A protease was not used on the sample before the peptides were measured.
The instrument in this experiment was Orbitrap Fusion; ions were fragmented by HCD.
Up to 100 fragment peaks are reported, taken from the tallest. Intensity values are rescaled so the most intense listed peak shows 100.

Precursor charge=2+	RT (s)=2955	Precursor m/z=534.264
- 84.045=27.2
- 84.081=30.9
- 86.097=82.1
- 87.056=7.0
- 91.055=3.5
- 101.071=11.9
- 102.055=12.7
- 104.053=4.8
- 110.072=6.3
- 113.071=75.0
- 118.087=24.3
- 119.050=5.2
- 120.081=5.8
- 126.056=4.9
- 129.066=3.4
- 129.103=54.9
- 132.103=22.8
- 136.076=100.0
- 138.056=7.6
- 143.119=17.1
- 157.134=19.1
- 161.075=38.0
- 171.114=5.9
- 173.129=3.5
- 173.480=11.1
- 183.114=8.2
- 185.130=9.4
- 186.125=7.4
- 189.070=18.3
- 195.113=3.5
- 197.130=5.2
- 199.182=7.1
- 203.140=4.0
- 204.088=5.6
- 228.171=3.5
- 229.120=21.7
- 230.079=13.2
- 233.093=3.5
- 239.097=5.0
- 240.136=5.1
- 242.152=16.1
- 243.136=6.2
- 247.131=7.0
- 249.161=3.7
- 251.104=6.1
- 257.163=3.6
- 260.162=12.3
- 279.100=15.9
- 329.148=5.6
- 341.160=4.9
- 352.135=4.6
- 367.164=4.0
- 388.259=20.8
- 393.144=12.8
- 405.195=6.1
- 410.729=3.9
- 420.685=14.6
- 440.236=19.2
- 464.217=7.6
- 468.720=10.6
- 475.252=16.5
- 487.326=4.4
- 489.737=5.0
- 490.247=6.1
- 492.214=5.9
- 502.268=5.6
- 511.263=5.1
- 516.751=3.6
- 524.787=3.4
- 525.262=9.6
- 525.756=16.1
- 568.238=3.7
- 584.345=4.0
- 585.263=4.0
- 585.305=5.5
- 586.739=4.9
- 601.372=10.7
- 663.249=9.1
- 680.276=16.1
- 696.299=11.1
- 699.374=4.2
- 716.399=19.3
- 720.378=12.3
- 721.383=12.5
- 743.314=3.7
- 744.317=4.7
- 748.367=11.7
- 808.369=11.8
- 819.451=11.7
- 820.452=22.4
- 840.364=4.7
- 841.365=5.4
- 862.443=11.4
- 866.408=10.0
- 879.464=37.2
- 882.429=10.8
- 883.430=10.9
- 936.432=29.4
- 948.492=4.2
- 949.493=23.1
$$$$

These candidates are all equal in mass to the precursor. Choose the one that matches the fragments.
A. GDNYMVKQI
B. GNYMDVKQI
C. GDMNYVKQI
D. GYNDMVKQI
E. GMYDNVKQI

Answer: E (GMYDNVKQI). b and y ion matches: 8 for A, 8 for B, 8 for C, 8 for D and 14 for E.

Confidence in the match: very strong
Matched peaks: [(132.103, "y(1)"), (260.162, "y(2)"), (388.259, "y(3)"), (487.326, "y(4)"), (601.372, "y(5)"), (716.399, "y(6)"), (879.464, "y(7)"), (440.236, "y(7)++"), (189.070, "b(2)"), (352.135, "b(3)"), (680.276, "b(6)"), (808.369, "b(7)"), (936.432, "b(8)"), (468.720, "b(8)++"), (242.152, "y(2)-H2O"), (243.136, "y(2)-NH3"), (584.345, "y(5)-NH3"), (699.374, "y(6)-NH3"), (862.443, "y(7)-NH3"), (663.249, "b(6)-NH3"), (161.075, "a(2)"), (525.262, "precursor-H2O++"), (525.756, "precursor-NH3++"), (228.171, "internal VK"), (230.079, "internal DN"), (251.104, "internal YD-CO"), (257.163, "internal KQ"), (279.100, "internal YD"), (329.148, "internal DNV"), (393.144, "internal YDN"), (492.214, "internal YDNV"), (84.045, "Imm-Q-NH3"), (84.081, "Imm-K-NH3"), (86.097, "Imm-L/I"), (87.056, "Imm-N"), (101.071, "Imm-Q"), (104.053, "Imm-M"), (136.076, "Imm-Y")]